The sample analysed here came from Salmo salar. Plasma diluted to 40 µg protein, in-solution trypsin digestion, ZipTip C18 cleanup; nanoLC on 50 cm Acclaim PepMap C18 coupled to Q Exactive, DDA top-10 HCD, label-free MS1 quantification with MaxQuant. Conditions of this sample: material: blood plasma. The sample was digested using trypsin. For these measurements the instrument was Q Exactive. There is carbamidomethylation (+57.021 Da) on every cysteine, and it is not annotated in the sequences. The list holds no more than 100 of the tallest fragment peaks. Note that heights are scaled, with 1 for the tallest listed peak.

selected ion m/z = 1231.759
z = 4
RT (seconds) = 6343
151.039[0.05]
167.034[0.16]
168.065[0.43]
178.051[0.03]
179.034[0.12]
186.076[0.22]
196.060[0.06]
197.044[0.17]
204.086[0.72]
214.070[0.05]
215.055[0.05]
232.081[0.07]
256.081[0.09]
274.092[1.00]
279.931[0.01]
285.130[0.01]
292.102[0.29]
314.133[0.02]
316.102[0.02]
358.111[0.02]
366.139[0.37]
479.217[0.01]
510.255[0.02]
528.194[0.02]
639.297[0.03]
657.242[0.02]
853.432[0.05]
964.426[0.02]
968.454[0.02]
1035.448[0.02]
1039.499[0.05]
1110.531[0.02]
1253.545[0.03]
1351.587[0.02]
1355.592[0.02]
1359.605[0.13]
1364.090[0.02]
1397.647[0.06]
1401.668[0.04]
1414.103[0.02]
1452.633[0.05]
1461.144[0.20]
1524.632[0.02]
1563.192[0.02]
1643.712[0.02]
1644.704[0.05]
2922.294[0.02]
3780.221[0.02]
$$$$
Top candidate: GHHFLEQDAGN[+2204.7724]DTWAADTIESEFK at M+1 [90%]
Modifications: an N-glycan of composition HexNAc4Hex5NeuAc2 on N11
Formula: C203H304N38O103
Calculated mass: 4921.9718 Da
Cleavages seen: 10 of 23
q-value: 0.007
Species: Salmo salar
Measured neutral mass: 4923.007 Da (M+1 peak)
Fragment assignments: 274.092 = NeuAc-H2O, 204.086 = HexNAc, 168.065 = HexNAc-2H2O, 366.139 = HexHexNAc, 292.102 = NeuAc, 186.076 = HexNAc-H2O, 1461.144 = Y1^2, 1359.605 = Y0^2, 1397.647 = y12, 853.432 = y7, 1039.499 = y9, 639.297 = y5, 1253.545 = y22-H2O^2, 510.255 = y4, 1110.531 = y10, 1643.712 = Y3^2, 1035.448 = b9, 964.426 = b8, 528.194 = Hex2HexNAc, 968.454 = y8, 657.242 = HexHexNAcNeuAc, 314.133 = b3-H2O, 479.217 = b4